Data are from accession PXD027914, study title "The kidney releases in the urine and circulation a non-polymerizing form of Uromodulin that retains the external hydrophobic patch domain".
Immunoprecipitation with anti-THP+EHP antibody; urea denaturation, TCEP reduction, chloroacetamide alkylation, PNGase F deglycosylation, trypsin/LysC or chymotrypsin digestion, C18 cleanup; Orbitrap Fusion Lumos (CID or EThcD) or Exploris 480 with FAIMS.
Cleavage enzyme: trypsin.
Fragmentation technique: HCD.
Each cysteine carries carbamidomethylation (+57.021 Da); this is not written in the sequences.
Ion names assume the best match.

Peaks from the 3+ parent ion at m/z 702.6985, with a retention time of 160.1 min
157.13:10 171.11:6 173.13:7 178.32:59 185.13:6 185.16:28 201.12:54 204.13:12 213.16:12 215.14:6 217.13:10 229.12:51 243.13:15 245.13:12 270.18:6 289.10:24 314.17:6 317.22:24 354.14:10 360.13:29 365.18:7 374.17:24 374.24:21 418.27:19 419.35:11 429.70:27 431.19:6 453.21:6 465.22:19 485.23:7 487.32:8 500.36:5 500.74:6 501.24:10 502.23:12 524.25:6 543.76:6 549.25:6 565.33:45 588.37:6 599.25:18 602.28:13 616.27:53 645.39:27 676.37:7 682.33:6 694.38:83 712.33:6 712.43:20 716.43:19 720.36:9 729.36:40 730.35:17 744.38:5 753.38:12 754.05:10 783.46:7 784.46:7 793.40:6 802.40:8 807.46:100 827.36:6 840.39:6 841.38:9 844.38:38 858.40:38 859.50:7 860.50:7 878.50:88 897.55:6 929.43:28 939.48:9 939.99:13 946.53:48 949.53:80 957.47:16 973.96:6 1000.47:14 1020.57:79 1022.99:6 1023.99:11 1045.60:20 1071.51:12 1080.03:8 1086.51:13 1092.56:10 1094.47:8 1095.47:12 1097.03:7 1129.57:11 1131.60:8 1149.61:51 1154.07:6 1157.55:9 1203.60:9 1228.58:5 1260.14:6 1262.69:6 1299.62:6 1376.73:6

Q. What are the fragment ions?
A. 157.13 int AL-28; 171.11 int GI; 185.13 int AL; 201.12 a(2); 215.14 int IE-28; 217.13 int PF-28; 229.12 b(2); 243.13 int IE; 245.13 int PF; 314.17 int IEA; 317.22 y(3); 374.17 int EPF; 418.27 y(4); 431.19 int PFEG; 502.23 int PFEGA; 565.33 y(5); 602.28 b(5); 616.27 int PFEGAN; 676.37 y(6)-18; 694.38 y(6); 712.33 b(7)-18; 807.46 y(7); 827.36 b(8)-17; 844.38 b(8); 878.50 y(8); 939.48 y(18)^2; 939.99 y(18)^2 isotope; 949.53 y(9); 957.47 b(9); 1020.57 y(10); 1086.51 b(10); 1131.60 y(11)-18; 1149.61 y(11); 1157.55 b(11); 1228.58 b(12); 1262.69 y(12); 1299.62 b(13); 1376.73 y(13)

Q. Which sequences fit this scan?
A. VEPFEGANIEAAALEFTGIK - near certain

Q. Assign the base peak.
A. m/z 807.46 represents y(7), namely the last 7 residues (LEFTGIK), charge 1+.

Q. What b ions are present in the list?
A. b2, b5, b8, b9, b10, b11, b12 and b13.

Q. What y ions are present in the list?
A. y3, y4, y5, y6, y7, y8, y9, y10, y11, y12, y13 and y18.